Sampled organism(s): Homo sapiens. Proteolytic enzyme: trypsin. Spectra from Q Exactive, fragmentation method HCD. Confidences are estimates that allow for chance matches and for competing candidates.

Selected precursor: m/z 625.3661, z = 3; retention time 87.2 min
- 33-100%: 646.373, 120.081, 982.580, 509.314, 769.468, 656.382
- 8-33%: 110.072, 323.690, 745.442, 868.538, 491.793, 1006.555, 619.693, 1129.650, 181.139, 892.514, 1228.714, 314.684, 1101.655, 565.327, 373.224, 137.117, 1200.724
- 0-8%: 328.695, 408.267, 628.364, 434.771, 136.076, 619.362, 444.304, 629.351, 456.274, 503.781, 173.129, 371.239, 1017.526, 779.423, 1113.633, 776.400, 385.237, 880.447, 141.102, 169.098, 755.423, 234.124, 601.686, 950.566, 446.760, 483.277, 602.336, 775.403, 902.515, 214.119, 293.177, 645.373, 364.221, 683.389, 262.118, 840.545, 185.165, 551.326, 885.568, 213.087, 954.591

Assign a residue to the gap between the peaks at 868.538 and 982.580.
The spacing comes out at 114.042. That corresponds to asparagine (N), residue mass 114.043.

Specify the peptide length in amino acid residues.
Residues: 16.

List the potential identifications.
APIR[+6.0201]PDIVNFVHTNLR[+6.0201] (confidence 99%)

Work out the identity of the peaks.
110.072: Imm-H | 120.081: Imm-F | 141.102: a2 | 169.098: b2 | 181.139: y1 | 213.087: int(PD) | 214.119: int(VN) | 234.124: int(NF-CO) | 262.118: int(NF) | 314.684: y5-H2O^2+ | 323.690: y5^2+ | 328.695: b6^2+ | 364.221: y6-H2O^2+ | 373.224: y6^2+ | 385.237: b7^2+ | 408.267: y3 | 434.771: b8^2+ | 444.304: b4 | 446.760: y7^2+ | 483.277: b9-NH3^2+ | 491.793: b9^2+ | 503.781: y8^2+ | 509.314: y4 | 565.327: b10^2+ | 601.686: y15^3+ | 619.362: precursor-H2O^3+ | 619.693: precursor-NH3^3+ | 628.364: y5-H2O | 629.351: y5-NH3 | 646.373: y5 | 656.382: b6 | 683.389: b12^2+ | 745.442: y6 | 769.468: b7 | 840.545: a8 | 868.538: b8 | 892.514: y7 | 954.591: a9 | 982.580: b9 | 1006.555: y8 | 1101.655: a10 | 1129.650: b10 | 1200.724: a11 | 1228.714: b11